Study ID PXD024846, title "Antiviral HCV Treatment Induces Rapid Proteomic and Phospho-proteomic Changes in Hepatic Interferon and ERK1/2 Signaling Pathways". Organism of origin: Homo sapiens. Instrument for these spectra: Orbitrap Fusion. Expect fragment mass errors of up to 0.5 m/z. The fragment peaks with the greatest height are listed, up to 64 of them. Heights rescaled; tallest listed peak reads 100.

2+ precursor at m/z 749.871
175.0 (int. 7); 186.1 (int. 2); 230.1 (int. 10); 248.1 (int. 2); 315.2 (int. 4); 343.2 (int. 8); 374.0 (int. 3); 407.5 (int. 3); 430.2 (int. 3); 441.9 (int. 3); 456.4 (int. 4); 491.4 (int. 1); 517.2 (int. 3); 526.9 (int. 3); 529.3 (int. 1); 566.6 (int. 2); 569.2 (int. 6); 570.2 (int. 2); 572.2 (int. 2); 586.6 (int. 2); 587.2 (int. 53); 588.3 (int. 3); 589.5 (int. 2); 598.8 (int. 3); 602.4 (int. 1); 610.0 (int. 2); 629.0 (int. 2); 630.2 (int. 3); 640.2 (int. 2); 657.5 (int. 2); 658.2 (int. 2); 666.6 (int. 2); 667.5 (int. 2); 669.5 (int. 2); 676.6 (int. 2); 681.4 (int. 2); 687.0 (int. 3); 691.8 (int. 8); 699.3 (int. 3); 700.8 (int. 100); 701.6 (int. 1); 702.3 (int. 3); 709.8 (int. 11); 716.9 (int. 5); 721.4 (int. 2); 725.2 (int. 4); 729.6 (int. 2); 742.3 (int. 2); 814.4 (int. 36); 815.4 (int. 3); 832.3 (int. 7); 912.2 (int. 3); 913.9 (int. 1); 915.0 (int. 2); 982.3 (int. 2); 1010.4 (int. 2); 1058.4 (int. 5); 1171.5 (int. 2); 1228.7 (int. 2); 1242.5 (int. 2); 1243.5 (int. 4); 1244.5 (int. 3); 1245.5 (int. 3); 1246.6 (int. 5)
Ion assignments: precursor-98^2 = 700.8; y5 = 587.2; b6-98 = 814.4; b1 = 343.2; y1 = 175.0; y5-18 = 569.2; y10-98 = 1058.4; a1 = 315.2; b5-98 = 699.3; y3-17 = 374.0; b2 = 430.2; b6 = 912.2; y6 = 702.3; b4 = 630.2; y5 isotope = 588.3; b6-98 isotope = 815.4; b3 = 517.2; b8-98 = 1010.4
Ranked matches:
* (+229.16)-LSSLS(+79.97)DPVSER	firm, 98%
Theoretical neutral mass: 1497.7279 Da
Cleavages seen: 7 of 10
Precursor neutral mass: 1497.727 Da
Residues whose order the peaks leave open: P7-E10